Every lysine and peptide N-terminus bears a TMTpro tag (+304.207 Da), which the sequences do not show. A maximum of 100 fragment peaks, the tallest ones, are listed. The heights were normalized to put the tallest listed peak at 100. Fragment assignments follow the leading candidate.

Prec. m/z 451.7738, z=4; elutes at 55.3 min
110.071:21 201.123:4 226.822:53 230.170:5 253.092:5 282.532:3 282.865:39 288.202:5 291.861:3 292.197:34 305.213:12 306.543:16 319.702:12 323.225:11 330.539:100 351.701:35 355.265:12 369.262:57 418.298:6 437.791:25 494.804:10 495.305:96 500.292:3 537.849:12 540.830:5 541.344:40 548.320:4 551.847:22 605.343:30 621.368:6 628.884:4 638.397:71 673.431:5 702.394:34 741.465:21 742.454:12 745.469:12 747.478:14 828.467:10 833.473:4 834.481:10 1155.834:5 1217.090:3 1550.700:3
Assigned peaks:
m/z 288.202: y2
m/z 548.320: y4
m/z 605.343: y5
m/z 702.394: y6
m/z 351.701: y6^2
m/z 369.262: b1^2
m/z 437.791: b2^2
m/z 292.197: b2^3
m/z 495.305: b3^2
m/z 330.539: b3^3
m/z 551.847: b4^2
m/z 628.884: b6^2
m/z 541.344: y5-CH4SO
m/z 638.397: y6-CH4SO
m/z 319.702: y6-CH4SO^2
m/z 253.092: internal HD
m/z 110.071: Imm-H
m/z 305.213: cleaved tag
ID: KHDLPGLM[Oxidation]LR 99%
Formula: C68[13C]14H140N18[15N]4O20S
Calculated mass: 1803.0686 Da
Precursor error: -1.4 ppm
Explained intensity: 68%
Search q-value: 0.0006

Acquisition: Enzyme used for proteolysis: trypsin. Mass spectrometer used: Orbitrap Fusion Lumos.